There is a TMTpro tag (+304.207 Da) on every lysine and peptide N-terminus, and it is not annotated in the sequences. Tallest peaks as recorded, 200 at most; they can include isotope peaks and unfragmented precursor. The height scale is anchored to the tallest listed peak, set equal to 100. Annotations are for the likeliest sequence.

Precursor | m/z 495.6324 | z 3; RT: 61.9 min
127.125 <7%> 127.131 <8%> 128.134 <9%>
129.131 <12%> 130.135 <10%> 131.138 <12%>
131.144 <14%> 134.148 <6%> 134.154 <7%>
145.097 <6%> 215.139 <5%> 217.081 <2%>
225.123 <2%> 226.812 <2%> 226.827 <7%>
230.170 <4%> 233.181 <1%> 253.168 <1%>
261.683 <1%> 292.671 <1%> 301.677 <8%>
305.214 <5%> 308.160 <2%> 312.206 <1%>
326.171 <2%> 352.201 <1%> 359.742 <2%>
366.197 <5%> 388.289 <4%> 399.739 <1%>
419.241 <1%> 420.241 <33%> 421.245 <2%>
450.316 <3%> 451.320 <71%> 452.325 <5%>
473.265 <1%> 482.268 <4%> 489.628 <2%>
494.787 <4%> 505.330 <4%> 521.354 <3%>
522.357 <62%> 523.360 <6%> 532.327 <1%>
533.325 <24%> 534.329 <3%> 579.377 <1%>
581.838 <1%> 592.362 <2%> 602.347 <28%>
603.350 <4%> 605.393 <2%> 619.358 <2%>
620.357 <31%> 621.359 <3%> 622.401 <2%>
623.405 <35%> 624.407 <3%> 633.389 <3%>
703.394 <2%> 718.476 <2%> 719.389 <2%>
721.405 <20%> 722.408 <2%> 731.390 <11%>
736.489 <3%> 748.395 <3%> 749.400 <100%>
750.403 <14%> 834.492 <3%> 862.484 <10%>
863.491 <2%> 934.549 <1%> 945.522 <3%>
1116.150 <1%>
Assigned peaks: y1 451.320, y2 522.357, y2 2+ 261.683, y3 623.405, y3 2+ 312.206, y4 736.489, b1 420.241, b2 533.325, b3 620.357, b4 749.400, b5 862.484, y2-NH3 2+ 253.168, y3-H2O 605.393, y4-H2O 718.476, y4-H2O 2+ 359.742, y6-H2O 934.549, b3-H2O 602.347, b4-H2O 731.390, b6-H2O 945.522, a2 505.330, a3 592.362, a4 721.405, a5 834.492, p-H2O 3+ 489.628, internal-LT 215.139, internal-SE 217.081, intact tag 305.214, reporter ion 127.125, reporter ion 127.131, reporter ion 128.134, reporter ion 129.131, reporter ion 130.135, reporter ion 131.138, reporter ion 131.144, reporter ion 134.148, reporter ion 134.154, b1 isotope 421.245, y1 isotope 452.325, y2 isotope 523.360, b2 isotope 534.329, b3-H2O isotope 603.350, b3 isotope 621.359, y3 isotope 624.407, a4 isotope 722.408, b4 isotope 750.403, b5 isotope 863.491
Likeliest peptide: DISELTAK
Probability: 99%
Chemical formula: C53[13C]14H115N11[15N]4O21
Theoretical neutral mass: 1483.8743 Da
Intensity explained: 88%
Bonds covered: 7 of 7
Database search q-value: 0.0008
Protein: Outer membrane protein assembly factor BamA (Bd1493, Q6MMX9)
Protein positions: 330-337
Neutral mass: 1483.875 Da
Stretches of unproven order: none

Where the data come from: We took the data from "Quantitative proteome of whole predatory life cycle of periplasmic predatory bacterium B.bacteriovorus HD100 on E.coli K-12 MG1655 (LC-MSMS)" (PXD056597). Biological source: Bdellovibrio bacteriovorus HD100. The sample: strain: HD100 and K-12 MG1655; material: cell pellet; genotype: wild type; medium: Ca/HEPES buffer. Digestion enzyme: trypsin. Measurements were performed with Orbitrap Fusion Lumos as the instrument.